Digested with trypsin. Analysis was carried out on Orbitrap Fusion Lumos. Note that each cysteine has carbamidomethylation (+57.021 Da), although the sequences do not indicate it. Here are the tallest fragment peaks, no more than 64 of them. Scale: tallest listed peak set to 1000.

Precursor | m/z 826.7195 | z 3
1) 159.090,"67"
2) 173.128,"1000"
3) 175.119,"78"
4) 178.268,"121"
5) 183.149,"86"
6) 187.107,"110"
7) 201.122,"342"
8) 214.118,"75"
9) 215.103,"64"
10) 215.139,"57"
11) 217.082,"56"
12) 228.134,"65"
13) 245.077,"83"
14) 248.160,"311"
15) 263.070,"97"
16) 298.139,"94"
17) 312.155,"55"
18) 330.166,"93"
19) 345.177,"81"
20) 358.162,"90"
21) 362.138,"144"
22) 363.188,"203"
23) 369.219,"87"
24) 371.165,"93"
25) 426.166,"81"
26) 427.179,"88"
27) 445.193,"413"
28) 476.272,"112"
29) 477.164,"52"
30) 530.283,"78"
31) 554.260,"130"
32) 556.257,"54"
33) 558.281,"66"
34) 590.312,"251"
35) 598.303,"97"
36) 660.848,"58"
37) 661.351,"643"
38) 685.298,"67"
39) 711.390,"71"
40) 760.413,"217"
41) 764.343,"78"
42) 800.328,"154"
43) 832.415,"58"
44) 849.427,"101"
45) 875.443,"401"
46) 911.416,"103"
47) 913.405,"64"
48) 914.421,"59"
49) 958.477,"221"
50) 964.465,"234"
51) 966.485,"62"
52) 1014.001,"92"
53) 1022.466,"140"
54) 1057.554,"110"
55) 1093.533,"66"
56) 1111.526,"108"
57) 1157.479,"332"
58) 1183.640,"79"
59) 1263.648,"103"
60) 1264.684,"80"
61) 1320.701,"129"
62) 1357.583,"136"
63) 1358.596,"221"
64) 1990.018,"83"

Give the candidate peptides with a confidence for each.
SIEDIKYDFMDVM[+15.9949]DVANLDTK (prob. 0.98)

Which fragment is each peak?
248.160: y(2), 363.188: y(3), 476.272: y(4), 590.312: y(5), 661.351: y(6), 760.413: y(7), 875.443: y(8), 1022.466: y(9), 201.122: b(2), 330.166: b(3), 445.193: b(4), 558.281: b(5), 849.427: b(7), 964.465: b(8), 1111.526: b(9), 1357.583: b(11), 345.177: y(3)-H2O, 958.477: y(9)-CH4SO, 1057.554: y(10)-CH4SO, 312.155: b(3)-H2O, 427.179: b(4)-H2O, 832.415: b(7)-NH3, 1093.533: b(9)-H2O, 173.128: a(2), 530.283: a(5), 187.107: int(DV-CO), 215.103: int(DV), 217.082: int(DT), 228.134: int(NL), 245.077: int(ED), 263.070: int(M[+15.9949]D), 358.162: int(IED), 362.138: int(DVM[+15.9949]), 426.166: int(YDF), 477.164: int(DVM[+15.9949]D), 554.260: int(KYDF), 1358.596: b(11) M+1

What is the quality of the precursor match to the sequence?
Computed m/z 826.7187, giving +1.0 ppm error.

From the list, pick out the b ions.
b2, b3, b4, b5, b7, b8, b9 and b11.

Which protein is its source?
Uncharacterized protein (g.34836, A0A1B6EXP5, Cuerna arida), residues 29 to 49.

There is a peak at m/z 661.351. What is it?
For m/z 661.351, the assignment is y(6): the last 6 residues (ANLDTK), charge 1+.